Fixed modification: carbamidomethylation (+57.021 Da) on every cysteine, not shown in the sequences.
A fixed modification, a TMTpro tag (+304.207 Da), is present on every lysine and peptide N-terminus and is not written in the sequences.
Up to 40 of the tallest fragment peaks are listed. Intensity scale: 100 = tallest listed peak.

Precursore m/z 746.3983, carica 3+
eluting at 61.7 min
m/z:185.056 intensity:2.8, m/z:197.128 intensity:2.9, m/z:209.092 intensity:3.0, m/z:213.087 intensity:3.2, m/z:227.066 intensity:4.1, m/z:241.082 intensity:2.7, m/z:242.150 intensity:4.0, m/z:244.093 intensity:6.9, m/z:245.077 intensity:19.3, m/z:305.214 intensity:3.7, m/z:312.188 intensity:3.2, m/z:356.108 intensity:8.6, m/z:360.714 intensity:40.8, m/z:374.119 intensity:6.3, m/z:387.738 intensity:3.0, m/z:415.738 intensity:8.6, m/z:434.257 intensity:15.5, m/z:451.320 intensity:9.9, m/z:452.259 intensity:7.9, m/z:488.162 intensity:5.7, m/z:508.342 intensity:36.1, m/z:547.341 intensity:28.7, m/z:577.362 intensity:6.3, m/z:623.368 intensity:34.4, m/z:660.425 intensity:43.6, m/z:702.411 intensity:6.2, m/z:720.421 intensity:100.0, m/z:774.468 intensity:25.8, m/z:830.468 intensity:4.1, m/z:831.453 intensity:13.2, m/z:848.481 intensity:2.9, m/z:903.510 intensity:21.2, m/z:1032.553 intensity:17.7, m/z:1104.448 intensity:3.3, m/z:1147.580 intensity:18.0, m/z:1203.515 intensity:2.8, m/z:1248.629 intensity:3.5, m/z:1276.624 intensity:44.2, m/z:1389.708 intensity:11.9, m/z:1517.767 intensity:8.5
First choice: EILNEEDEIQPN[Deamidated]GK (confidence 0.99)
Chemical formula: C84[13C]14H159N19[15N]4O35 | Calculated monoisotopic mass: 2236.1720 Da | Mass error: +0.5 ppm | Matched intensity: 92% | Bonds covered: 13 of 13 | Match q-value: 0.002 | Organism: Mus musculus | Neutral mass: 2236.173 Da
Peak identities: 213.09 int. PN[Deamidated], 227.07 int. ED-H2O, 242.15 int. IQ, 244.09 int. NE, 245.08 int. ED, 305.21 whole tag, 312.19 y3++, 356.11 int. EED-H2O, 360.71 y4++, 374.12 int. EED, 434.26 b1, 451.32 y1, 488.16 int. NEED, 508.34 y2, 547.34 b2, 623.37 y3, 660.43 b3, 702.41 y4-H2O, 720.42 y4, 774.47 b4, 831.45 y5-NH3, 848.48 y5, 903.51 b5, 1032.55 b6, 1147.58 b7, 1248.63 a8, 1276.62 b8, 1389.71 b9, 1517.77 b10

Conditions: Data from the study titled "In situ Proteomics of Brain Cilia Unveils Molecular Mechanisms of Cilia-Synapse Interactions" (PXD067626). This sample is of Mus musculus origin. Experimental condition: extract: streptavidin-enriched biotinylated proteins; fraction: fraction 1. The proteins were cleaved with trypsin. The peptide ions were fragmented by HCD.